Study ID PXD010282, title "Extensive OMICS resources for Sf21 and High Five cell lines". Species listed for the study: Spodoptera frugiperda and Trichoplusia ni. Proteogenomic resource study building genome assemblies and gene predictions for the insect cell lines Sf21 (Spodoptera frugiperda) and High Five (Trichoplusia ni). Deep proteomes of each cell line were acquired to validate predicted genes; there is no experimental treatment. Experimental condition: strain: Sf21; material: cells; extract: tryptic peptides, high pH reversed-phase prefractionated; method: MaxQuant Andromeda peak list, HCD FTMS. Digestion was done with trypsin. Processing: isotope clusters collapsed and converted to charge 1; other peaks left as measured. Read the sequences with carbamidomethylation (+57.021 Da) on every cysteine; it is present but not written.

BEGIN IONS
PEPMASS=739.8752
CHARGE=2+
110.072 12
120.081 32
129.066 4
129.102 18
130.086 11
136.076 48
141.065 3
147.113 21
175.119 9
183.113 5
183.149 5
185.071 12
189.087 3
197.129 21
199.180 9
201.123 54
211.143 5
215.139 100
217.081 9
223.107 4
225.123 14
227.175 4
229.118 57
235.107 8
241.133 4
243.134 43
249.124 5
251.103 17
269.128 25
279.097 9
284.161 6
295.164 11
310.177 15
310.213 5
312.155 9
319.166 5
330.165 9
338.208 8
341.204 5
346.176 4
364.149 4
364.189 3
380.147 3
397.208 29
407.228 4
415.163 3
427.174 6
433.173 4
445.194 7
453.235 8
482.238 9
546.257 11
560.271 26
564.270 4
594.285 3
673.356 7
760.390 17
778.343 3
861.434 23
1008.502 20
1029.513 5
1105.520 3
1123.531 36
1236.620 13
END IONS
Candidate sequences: {"ELIDFTSLYSYK": "high, 99%"}
Elemental formula: C70H103N13O22
Mass error: +1.2 ppm
Share of listed intensity explained: 73%
Cleavages seen: 10 of 11
Neutral mass: 1477.736 Da
Order taken from the database: E1-L2
Interpreted peaks: 215.139 a(2) | 229.118 int(ID) | 201.123 int(SL) | 136.076 immonium Y | 243.134 b(2) | 1123.531 y(9) | 120.081 immonium F | 397.208 y(3) | 560.271 y(4) | 861.434 y(7) | 147.113 y(1) | 1008.502 y(8) | 129.102 y(1)-H2O | 760.390 y(6) | 251.103 int(YS) | 310.177 y(2) | 225.123 b(2)-H2O | 1236.620 y(10) | 130.086 y(1)-NH3 | 199.180 int(LI-CO) | 338.208 b(3)-H2O | 453.235 b(4)-H2O | 673.356 y(5) | 183.113 int(SL-H2O) | 249.124 int(FT) | 364.149 int(DFT) | 227.175 int(LI) | 223.107 int(YS-CO) | 346.176 int(SLY-H2O) | 1105.520 y(9)-H2O | 364.189 int(SLY) | 189.087 int(TS)